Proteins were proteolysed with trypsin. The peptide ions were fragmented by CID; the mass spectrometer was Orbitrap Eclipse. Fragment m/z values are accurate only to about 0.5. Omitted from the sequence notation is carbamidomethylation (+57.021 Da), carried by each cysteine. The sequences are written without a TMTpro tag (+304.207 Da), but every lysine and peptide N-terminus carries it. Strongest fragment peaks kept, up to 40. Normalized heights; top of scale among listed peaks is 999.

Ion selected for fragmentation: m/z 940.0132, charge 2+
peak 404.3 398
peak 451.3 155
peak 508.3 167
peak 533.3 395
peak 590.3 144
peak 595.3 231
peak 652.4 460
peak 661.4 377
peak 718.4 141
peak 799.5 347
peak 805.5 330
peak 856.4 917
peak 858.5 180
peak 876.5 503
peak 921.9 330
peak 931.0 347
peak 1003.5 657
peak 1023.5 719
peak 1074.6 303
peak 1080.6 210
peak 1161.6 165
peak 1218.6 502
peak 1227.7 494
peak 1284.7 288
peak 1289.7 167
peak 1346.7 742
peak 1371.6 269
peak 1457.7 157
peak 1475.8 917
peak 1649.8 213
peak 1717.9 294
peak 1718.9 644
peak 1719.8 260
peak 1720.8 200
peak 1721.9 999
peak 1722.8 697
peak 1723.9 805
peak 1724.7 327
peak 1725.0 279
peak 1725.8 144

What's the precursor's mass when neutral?
1878.012 Da [(m/z − 1.00728) × 2].

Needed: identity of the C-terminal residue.
Lysine, written K.

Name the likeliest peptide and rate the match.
{"VEGAGSAFGFGSGK": "99%"}

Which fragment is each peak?
404.3	b1
451.3	y1
508.3	y2
533.3	b2
590.3	b3
595.3	y3
652.4	y4
661.4	b4
718.4	b5
799.5	y5
805.5	b6
856.4	y6
858.5	b7-H2O
876.5	b7
931.0	parent-H2O 2+
1003.5	y7
1023.5	b8
1074.6	y8
1080.6	b9
1161.6	y9
1218.6	y10
1227.7	b10
1284.7	b11
1289.7	y11
1346.7	y12
1371.6	b12
1457.7	y13-H2O
1475.8	y13

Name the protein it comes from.
N5-carboxyaminoimidazole ribonucleotide mutase (purE, A0A291Q971), residues 155 to 168.

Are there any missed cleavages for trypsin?
No site was missed.

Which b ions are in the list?
b1, b2, b3, b4, b5, b6, b7, b8, b9, b10, b11 and b12.

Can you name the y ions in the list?
y1, y2, y3, y4, y5, y6, y7, y8, y9, y10, y11, y12 and y13.